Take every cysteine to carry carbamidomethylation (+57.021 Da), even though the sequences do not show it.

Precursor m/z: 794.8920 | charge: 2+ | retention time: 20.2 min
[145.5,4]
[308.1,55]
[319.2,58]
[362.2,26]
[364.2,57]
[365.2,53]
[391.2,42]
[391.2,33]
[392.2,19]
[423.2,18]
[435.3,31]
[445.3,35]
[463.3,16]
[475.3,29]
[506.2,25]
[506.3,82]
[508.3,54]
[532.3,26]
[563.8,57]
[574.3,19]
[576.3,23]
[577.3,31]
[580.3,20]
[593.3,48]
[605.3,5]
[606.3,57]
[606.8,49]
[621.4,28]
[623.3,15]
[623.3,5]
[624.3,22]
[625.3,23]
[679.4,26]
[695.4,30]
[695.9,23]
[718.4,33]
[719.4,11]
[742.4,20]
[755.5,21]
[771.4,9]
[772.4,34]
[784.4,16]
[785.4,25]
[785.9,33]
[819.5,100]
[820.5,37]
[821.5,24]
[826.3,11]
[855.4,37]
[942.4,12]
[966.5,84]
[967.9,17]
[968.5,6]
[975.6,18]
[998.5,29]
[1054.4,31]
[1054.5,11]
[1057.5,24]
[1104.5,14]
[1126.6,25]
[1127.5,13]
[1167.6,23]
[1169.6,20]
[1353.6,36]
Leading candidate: TVYVCFTLVDM[Oxidation]PK (0.99)
Mods: oxidation on M11
Monoisotopic mass: 1587.7677 Da
Cleavages seen: 7 of 12
Protein match: Vacuolar v-SNARE NYV1 (NYV1, Q12255)
Species: Saccharomyces cerevisiae
Neutral mass: 1587.769 Da
Order not shown by the fragments: T1-Y3, L8-V9, M11-K13
Identified fragments:
y7: 819.5
y8: 966.5
y4: 506.3
b3: 364.2
y9^2: 563.8
y3: 391.2
y7 isotope: 820.5
b4-H2O: 445.3
y6: 718.4
precursor-H2O^2: 785.9
a4: 435.3
y9: 1126.6
a6: 742.4
b4: 463.3
b5: 623.3
y9 isotope: 1127.5
y6 isotope: 719.4

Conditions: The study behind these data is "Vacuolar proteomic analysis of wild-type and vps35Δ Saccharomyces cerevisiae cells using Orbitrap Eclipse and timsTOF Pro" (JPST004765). Sample from Saccharomyces cerevisiae. Label-free proteomics of vacuoles isolated from wild-type and vps35Δ (retromer-deficient) Saccharomyces cerevisiae BY4741 cells harvested at stationary phase. The aim is to identify retromer cargoes that accumulate on vacuoles when retromer fails and that promote vacuolar membrane curvature linked to lipid droplet degradation. Recorded for this sample: strain: BY4741; material: isolated vacuoles; genotype: vps35 deletion; time: stationary phase. Proteins were proteolysed with trypsin. Fragment tolerance: 0.5 m/z.